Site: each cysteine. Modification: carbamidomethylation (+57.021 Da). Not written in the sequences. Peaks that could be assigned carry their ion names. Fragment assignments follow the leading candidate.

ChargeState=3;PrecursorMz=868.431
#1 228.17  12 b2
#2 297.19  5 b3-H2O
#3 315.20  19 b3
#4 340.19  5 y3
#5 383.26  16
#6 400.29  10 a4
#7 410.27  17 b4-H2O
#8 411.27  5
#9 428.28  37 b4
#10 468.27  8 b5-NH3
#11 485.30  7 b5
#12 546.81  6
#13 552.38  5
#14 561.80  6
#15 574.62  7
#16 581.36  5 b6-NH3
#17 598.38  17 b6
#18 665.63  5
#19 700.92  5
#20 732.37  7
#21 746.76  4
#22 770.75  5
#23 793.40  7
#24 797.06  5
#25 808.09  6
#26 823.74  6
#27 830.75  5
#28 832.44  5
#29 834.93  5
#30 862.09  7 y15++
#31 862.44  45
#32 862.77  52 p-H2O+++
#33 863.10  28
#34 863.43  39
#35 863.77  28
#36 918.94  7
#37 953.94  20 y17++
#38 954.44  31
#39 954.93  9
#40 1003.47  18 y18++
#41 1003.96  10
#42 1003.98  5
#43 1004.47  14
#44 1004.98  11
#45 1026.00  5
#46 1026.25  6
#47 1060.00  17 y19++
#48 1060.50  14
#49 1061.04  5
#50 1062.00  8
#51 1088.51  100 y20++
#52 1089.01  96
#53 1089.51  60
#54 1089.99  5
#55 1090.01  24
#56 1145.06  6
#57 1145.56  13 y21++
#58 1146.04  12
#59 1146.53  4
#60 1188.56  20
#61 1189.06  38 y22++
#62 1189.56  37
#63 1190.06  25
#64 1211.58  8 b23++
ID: INSIGIVPSVREKEDPEPSTDGTY
Match confidence: 0.90
Intensity explained: 39% | Bond coverage: 9 of 23 | Species: Homo sapiens | Precursor neutral mass: 2602.271 Da | Order taken from the database: I1-N2, P8-S9, V10-D21, G22-T23

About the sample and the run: organism=Homo sapiens. Experimental condition: material: neural retina; clinical group: healthy (no visual impairment). The digestion used chymotrypsin. The mass spectrometer was timsTOF Pro 2. The fragment scans are low resolution (about ±0.5 m/z).